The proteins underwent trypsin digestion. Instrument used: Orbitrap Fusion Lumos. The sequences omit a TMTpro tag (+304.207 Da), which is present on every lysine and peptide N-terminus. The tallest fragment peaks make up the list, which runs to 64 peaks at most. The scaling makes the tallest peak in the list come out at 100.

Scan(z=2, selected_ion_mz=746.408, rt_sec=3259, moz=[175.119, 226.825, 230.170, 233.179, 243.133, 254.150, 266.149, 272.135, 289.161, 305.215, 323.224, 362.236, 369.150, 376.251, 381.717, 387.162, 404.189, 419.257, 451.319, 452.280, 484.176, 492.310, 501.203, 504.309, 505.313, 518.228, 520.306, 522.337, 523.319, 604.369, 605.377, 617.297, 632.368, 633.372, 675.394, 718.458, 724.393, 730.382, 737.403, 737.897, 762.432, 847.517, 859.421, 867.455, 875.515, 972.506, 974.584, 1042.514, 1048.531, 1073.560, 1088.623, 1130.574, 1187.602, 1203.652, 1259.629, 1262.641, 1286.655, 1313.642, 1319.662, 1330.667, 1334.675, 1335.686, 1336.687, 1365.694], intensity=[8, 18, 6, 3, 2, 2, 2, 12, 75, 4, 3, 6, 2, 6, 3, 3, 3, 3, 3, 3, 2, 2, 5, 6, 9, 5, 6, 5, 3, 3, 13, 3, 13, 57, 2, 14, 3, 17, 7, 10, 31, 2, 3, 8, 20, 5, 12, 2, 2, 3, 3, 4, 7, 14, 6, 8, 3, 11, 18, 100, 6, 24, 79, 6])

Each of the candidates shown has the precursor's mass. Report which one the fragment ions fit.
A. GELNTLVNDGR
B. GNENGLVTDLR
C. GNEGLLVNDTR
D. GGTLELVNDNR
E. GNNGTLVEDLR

Candidate D, GGTLELVNDNR.

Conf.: confident
Matched peaks: y1 = 175.119; y2-NH3 = 272.135; y2 = 289.161; tag ion = 305.215; b1 = 362.236; y3-NH3 = 387.162; y3 = 404.189; b2 = 419.257; a3 = 492.310; y4-NH3 = 501.203; y4 = 518.228; b3 = 520.306; y5 = 617.297; y6 = 730.382; precursor-H2O(2+) = 737.403; precursor-NH3(2+) = 737.897; b5 = 762.432; a6 = 847.517; y7 = 859.421; b6 = 875.515; y8 = 972.506; b7 = 974.584; y9 = 1073.560; b8 = 1088.623; y10 = 1130.574; b9 = 1203.652